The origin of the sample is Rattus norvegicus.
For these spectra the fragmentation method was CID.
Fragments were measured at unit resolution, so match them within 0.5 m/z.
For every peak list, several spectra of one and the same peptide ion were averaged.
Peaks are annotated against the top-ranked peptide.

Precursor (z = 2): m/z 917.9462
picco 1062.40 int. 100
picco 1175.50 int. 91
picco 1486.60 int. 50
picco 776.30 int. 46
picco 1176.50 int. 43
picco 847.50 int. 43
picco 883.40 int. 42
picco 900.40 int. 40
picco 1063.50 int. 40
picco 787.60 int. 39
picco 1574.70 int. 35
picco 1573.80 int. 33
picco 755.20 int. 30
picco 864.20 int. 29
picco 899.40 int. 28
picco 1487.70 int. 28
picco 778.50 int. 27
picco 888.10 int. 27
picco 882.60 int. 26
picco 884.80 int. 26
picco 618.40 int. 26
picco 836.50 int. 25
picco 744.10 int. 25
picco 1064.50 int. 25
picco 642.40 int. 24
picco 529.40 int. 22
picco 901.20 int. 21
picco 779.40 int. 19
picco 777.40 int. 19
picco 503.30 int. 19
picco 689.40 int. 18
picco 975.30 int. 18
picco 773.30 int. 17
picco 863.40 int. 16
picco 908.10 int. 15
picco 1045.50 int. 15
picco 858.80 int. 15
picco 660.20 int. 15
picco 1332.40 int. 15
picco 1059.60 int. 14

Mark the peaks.
y4 503.30 | y5 618.40 | y6 689.40 | y7 776.30 | y8 847.50 | y9 975.30 | y10 1062.40 | y11 1175.50 | y14 1486.60 | y14++ 744.10 | y15 1573.80 | y15++ 787.60 | b6 660.20 | b7 773.30 | b10 1059.60 | y10-NH3 1045.50 | y15-H2O++ 778.50 | b7-H2O 755.20 | y7 isotope 777.40 | y10 isotope 1063.50 | y11 isotope 1176.50 | y14 isotope 1487.70

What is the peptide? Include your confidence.
TC(+57.02)SPTILSQASADLENK (0.99)

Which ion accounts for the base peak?
Ion: y10. m/z: 1062.40. Corresponds to the last 10 residues (SQASADLENK), charge 1+.

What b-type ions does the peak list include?
b6, b7 and b10.

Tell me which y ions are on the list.
y4, y5, y6, y7, y8, y9, y10, y11, y14 and y15.

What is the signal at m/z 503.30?
Ion y4 is the peak at m/z 503.30: the last 4 residues (LENK), charge 1+.